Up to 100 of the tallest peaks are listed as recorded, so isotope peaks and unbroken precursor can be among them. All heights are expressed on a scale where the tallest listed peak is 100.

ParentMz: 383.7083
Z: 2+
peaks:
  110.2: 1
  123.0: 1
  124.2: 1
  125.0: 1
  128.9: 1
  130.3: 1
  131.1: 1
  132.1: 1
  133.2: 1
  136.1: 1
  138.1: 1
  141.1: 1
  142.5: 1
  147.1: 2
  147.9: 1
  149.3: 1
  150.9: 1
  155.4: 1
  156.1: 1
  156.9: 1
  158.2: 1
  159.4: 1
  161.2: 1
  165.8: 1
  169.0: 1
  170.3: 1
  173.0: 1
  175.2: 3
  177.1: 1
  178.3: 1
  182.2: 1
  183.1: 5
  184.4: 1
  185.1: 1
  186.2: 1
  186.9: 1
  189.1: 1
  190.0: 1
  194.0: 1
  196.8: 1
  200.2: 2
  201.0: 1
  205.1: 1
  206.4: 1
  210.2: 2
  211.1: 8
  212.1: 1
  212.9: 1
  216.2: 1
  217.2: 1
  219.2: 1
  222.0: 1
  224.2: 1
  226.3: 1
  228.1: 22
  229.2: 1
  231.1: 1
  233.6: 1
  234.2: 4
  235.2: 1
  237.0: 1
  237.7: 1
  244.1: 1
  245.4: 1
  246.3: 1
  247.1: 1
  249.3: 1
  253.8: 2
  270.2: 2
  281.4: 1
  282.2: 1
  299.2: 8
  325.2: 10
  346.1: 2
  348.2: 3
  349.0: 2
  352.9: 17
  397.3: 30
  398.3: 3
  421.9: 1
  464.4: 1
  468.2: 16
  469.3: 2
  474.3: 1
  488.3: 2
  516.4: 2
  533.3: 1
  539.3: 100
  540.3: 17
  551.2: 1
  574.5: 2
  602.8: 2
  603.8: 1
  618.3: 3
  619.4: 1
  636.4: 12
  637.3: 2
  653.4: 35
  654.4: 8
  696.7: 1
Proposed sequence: INAAYSK, probability 99%
Error: -0.1 ppm | Bonds covered: 5 of 6 | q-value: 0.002 | Source protein: Polyisoprenyl-teichoic acid--peptidoglycan teichoic acid transferase TagV (tagV, P96499) | Taxon: Bacillus subtilis | Observed mass: 765.402 Da | Stretches of unproven order: S6-K7
Ions assigned:
* 234.2 = y2
* 397.3 = y3
* 468.2 = y4
* 539.3 = y5
* 653.4 = y6
* 228.1 = b2
* 299.2 = b3
* 636.4 = y6-NH3
* 211.1 = b2-NH3
* 398.3 = y3 iso1
* 469.3 = y4 iso1
* 540.3 = y5 iso1
* 637.3 = y6-NH3 iso1
* 654.4 = y6 iso1

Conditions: The biological material was derived from Bacillus subtilis subsp. subtilis str. 168. The study looks for new ribosome rescue factors in Bacillus subtilis and identifies YlmH as a ribosome-associated quality control factor. Proteomics of anti-FLAG pull-downs (YlmH-FLAG, other tagged proteins and an untagged control) confirmed that YlmH co-purifies with 50S ribosomal subunit proteins. Sample details: strain: 168; material: cells; medium: LB; extract: anti-FLAG affinity pull-down, in-gel tryptic digest. Proteins were proteolysed with trypsin. What were the spectra measured on? Q Exactive Plus. Fragment tolerance: 0.5 m/z.